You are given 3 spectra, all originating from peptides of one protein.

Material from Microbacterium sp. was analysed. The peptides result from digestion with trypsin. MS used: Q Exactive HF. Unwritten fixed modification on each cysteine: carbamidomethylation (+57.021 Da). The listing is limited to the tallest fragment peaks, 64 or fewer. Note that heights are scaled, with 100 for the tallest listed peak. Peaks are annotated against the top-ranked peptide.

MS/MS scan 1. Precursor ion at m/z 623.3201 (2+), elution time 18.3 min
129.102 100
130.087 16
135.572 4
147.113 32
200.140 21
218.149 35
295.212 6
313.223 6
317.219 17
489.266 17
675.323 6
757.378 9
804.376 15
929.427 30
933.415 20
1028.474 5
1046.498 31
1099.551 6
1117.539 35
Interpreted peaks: {"y1-H2O": 129.10, "y2": 218.15, "y11": 1117.54, "y1": 147.11, "y10": 1046.50, "b9": 929.43, "b2": 200.14, "y9": 933.42, "y5": 489.27, "y3": 317.22, "y1-NH3": 130.09, "y8": 804.38, "b7": 757.38, "b3": 313.22, "y7": 675.32, "b3-H2O": 295.21, "b10": 1028.47}
Assignment: KALEEADGDVAK
Certainty: 0.99

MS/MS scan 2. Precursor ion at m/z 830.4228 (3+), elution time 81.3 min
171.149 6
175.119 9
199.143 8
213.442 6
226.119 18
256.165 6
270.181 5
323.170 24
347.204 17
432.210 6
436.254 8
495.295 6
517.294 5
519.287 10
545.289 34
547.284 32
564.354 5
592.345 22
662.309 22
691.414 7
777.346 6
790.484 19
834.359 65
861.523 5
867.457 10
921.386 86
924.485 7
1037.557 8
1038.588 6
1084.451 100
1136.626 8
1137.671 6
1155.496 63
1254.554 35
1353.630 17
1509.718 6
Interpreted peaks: {"y10": 1084.45, "y9": 921.39, "y8": 834.36, "y11": 1155.50, "y12": 1254.55, "b5": 545.29, "y5": 547.28, "int. PPQ": 323.17, "int. PPQIGV": 592.35, "y6": 662.31, "int. PQ": 226.12, "y3": 347.20, "y13": 1353.63, "b10²⁺": 519.29, "b8": 867.46, "y1": 175.12, "b11": 1136.63, "int. LPPQ": 436.25, "b10": 1037.56, "int. VV": 199.14, "int. GVV": 256.17, "b4": 432.21, "y7": 777.35, "int. PQIGV": 495.30, "y15": 1509.72, "int. VV-CO": 171.15, "int. IGV": 270.18, "a5": 517.29}
Assignment: TSKDLPPQIGVVVAYSGDDAETAR
Certainty: 0.99

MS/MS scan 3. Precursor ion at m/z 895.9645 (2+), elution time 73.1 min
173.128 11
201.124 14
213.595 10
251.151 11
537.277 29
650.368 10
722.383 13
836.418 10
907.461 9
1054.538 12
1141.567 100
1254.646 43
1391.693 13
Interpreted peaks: {"y10": 1141.57, "y11": 1254.65, "b5": 537.28, "b2": 201.12, "y6": 722.38, "y12": 1391.69, "y9": 1054.54, "a2": 173.13, "int. HI": 251.15, "y7": 836.42, "b6": 650.37, "y8": 907.46}
Assignment: SIAQHISFANPSYLSR
Certainty: 0.99

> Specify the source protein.
Translation elongation factor Ts (tsf, A0ACD4B1G6, Microbacterium maritypicum).

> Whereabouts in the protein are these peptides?
KALEEADGDVAK (25-36), TSKDLPPQIGVVVAYSGDDAETAR (156-179), SIAQHISFANPSYLSR (180-195).

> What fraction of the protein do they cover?
Covered residues: 52/275 (19%).